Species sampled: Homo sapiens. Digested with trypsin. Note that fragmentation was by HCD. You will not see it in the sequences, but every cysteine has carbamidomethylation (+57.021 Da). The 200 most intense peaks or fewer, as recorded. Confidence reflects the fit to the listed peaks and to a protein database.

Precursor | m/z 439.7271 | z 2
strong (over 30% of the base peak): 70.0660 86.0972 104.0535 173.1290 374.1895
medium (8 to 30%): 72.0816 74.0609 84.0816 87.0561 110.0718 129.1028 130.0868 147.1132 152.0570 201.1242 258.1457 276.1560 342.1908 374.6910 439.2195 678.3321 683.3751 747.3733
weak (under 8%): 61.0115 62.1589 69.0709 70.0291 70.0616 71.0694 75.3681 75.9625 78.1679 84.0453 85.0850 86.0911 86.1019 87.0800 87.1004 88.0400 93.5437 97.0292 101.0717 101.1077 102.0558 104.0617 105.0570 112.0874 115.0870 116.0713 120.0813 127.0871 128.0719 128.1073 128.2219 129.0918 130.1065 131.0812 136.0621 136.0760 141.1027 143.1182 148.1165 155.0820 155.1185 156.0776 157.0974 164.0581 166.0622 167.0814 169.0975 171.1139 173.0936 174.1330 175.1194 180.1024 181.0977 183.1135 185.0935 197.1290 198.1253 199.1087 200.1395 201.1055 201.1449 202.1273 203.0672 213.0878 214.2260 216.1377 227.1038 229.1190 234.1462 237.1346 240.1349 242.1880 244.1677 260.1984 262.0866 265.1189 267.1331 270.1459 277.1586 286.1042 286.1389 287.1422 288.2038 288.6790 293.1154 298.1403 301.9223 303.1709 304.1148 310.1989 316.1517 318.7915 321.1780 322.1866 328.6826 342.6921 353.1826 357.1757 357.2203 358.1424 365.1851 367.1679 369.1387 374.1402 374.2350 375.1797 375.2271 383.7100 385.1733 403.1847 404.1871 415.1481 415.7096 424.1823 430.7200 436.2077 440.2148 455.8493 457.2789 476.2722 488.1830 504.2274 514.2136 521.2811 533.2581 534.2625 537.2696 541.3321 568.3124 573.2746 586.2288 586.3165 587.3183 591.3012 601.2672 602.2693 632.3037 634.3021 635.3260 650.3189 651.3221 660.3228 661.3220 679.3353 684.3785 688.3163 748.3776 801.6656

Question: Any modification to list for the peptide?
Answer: No reportable modification.

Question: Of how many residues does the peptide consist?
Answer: It has 8 residues.

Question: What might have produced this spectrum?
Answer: SLSDTVEK
Probability: 99%

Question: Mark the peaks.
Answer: imm V (72.0816); imm T (74.0609); imm E-H2O (84.0453); imm K-NH3 (84.0816); imm K-NH3+i (85.0850); imm L/I (86.0972); imm D (88.0400); imm K (101.1077); imm E (102.0558); y(1)-H2O (129.1028); y(1)-NH3 (130.0868); y(1)-H2O+i (130.1065); y(1) (147.1132); y(1)+i (148.1165); a(2) (173.1290); a(2)+i (174.1330); b(2)-H2O (183.1135); b(2) (201.1242); b(2)+i (202.1273); y(2)-H2O (258.1457); b(3)-H2O (270.1459); y(2) (276.1560); y(2)+i (277.1586); int(SDT-H2O) (286.1042); int(LSD-H2O) (298.1403); int(SDT) (304.1148); int(LSD) (316.1517); y(3) (375.2271); b(4)-H2O (385.1733); b(4) (403.1847); b(4)+i (404.1871); parent-H2O^2 (430.7200); y(4) (476.2722); b(5) (504.2274); y(5) (591.3012); y(6)-H2O (660.3228); y(6)-H2O+i (661.3220); y(6) (678.3321); y(6)+i (679.3353)
Another precursor seems to contribute: KLPATTATPDSSK/3 at m/z 439.57, with y(2) (234.1462); b(2) (242.1880); y(3) (321.1780); y(4) (436.2077); y(5) (533.2581); y(6) (634.3021)